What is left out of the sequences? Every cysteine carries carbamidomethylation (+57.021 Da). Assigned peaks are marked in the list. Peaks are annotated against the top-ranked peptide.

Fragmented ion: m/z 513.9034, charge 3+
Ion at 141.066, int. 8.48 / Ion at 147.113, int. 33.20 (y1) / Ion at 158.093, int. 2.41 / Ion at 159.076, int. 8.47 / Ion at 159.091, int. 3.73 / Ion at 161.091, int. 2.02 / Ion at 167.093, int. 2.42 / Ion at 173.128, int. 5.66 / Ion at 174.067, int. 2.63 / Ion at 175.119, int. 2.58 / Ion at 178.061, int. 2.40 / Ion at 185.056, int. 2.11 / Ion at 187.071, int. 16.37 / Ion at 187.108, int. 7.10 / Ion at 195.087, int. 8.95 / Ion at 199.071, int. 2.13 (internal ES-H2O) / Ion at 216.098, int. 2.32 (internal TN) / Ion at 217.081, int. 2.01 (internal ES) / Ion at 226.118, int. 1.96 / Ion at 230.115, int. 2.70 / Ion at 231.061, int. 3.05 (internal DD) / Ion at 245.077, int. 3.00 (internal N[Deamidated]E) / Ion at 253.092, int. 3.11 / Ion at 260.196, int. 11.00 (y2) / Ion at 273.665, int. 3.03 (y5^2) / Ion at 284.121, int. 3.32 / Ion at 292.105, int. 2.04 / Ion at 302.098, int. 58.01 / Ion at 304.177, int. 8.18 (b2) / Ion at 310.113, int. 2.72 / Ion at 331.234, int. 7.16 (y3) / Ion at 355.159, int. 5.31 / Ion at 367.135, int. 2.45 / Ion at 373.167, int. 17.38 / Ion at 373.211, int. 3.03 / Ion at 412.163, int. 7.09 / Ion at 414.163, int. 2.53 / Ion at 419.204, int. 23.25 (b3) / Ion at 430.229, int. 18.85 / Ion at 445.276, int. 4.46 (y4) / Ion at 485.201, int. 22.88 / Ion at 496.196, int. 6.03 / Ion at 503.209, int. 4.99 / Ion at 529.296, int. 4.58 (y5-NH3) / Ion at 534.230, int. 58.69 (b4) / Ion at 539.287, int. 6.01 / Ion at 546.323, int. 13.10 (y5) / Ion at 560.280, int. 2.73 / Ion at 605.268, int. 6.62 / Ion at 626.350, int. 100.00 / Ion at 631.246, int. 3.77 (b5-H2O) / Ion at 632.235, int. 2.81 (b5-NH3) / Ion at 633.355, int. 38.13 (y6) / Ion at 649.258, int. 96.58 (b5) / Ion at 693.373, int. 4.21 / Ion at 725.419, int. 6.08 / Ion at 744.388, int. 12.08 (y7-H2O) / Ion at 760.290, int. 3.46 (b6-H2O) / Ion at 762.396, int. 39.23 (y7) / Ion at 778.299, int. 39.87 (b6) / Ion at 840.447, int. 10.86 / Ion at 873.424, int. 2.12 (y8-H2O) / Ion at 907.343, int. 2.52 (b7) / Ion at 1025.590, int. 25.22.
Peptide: RFDDN[Deamidated]EESTNAIK (0.99)
Mods: deamidation on N5; Chemical formula: C63H98N18O27; Precursor error: +2.3 ppm; Bond coverage: 11 of 12

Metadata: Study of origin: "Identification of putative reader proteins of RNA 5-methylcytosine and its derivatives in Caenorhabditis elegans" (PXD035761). Organism: Caenorhabditis elegans. Sample conditions: material: whole worm lysate, RNA bait pulldown; time: gravid adult; medium: NGM plates with E. coli HB101. Enzyme used for proteolysis: trypsin. Measurements were performed with Q Exactive as the instrument. Fragment peaks have been charge-reduced to 1+ wherever their charge could be determined.